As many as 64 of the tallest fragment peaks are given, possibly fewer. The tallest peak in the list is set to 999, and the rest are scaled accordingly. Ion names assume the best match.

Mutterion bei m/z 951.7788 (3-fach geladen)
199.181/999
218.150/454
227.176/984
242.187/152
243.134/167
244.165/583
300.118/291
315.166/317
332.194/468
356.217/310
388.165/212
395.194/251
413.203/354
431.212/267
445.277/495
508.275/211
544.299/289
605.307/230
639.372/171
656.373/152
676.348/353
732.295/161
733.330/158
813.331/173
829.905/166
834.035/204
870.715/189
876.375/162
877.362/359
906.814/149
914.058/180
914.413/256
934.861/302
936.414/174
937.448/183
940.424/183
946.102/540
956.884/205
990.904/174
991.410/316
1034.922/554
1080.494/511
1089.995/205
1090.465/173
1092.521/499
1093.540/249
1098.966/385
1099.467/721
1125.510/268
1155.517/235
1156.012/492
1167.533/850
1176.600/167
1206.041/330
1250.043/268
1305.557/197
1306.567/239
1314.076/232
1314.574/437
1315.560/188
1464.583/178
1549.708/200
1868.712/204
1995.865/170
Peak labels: {"a2": 199.181, "y2": 218.150, "b2": 227.176, "internal LK": 242.187, "internal LE": 243.134, "y3-NH3": 315.166, "y3": 332.194, "b3": 356.217, "internal C[Carbamidomethyl]LN": 388.165, "internal LEST": 431.212, "y4": 445.277, "b5": 544.299, "y5": 605.307, "b6-H2O": 639.372, "y6": 676.348, "y15++": 877.362, "y16++": 934.861, "p-NH3+++": 946.102, "y17++": 991.410, "y18++": 1034.922, "y10": 1080.494, "y19-NH3++": 1090.465, "y19++": 1098.966, "y19++ M+1": 1099.467, "y20++": 1155.517, "y20++ M+1": 1156.012, "y11": 1167.533, "y21++": 1206.041, "y23-NH3++": 1305.557, "y23++": 1314.076, "y23++ M+1": 1314.574, "b13": 1549.708, "y16": 1868.712}
Candidate: ILESTLKSLDEC[Carbamidomethyl]C[Carbamidomethyl]HSESSTAC[Carbamidomethyl]LNAK
How sure: very high
Mods: carbamidomethylation on C12, carbamidomethylation on C13 and carbamidomethylation on C21 | Theoretical neutral mass: 2852.2990 Da | Mass error: +5.4 ppm | Explained intensity: 65% | Order taken from the database: E11-C13, E16-T19, A24-K25

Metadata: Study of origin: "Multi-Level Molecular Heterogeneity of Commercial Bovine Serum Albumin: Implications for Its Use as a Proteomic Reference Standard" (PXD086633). The sample under study is from Bos taurus. Sample details: material: commercial serum albumin preparation; commercial source: Amersham/GE Healthcare; extract: reduced, carbamidomethylated, trypsin digest. Proteins were cut into peptides with trypsin. Mass spectrometer Q Exactive, fragmentation HCD.